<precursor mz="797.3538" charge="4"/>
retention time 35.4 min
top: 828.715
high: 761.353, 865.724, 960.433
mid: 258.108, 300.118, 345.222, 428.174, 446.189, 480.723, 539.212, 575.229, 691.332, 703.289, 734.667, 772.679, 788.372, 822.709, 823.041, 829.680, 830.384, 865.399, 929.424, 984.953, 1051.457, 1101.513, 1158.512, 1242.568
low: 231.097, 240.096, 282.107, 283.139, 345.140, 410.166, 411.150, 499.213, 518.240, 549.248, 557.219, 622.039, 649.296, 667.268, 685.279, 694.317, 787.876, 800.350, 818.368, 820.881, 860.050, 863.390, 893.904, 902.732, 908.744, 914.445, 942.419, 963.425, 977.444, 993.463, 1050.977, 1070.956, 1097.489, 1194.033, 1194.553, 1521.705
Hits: {"GAESTEQPANTDQAQHPQAQHPGDSSGDGLR": "near certain, 99%"}
Calculated monoisotopic mass: 3185.3994 Da
Error: -4.2 ppm
Cleavages seen: 18 of 30
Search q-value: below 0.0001
Observed mass: 3185.386 Da
Residues whose order the peaks leave open: G1-E3, Q15-H16, P17-Q20, G23-D24, S25-D28, G29-R31
Assigned peaks: 231.097 int. TE; 240.096 b3-H2O; 258.108 b3; 283.139 int. PAN; 345.140 b4; 345.222 y3; 428.174 b5-H2O; 446.189 b5; 480.723 y10++; 499.213 int. PANTD; 549.248 y11++; 557.219 b6-H2O; 575.229 b6; 685.279 b7-H2O; 691.332 y7; 703.289 b7; 734.667 y21+++; 761.353 y15++; 772.679 y22+++; 800.350 b8; 820.881 y16-H2O++; 828.715 y24+++; 863.390 y9; 893.904 y17++; 929.424 y18++; 942.419 y10-H2O; 960.433 y10; 984.953 y19-NH3++; 993.463 y19++; 1050.977 y20++; 1097.489 y11; 1101.513 y21++; 1158.512 y22++; 1194.033 y23++; 1242.568 y24++; 1521.705 y15

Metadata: Sample organism: Cricetulus griseus. Proteins were cut into peptides with trypsin. MS/MS on Orbitrap Eclipse, fragmentation by HCD.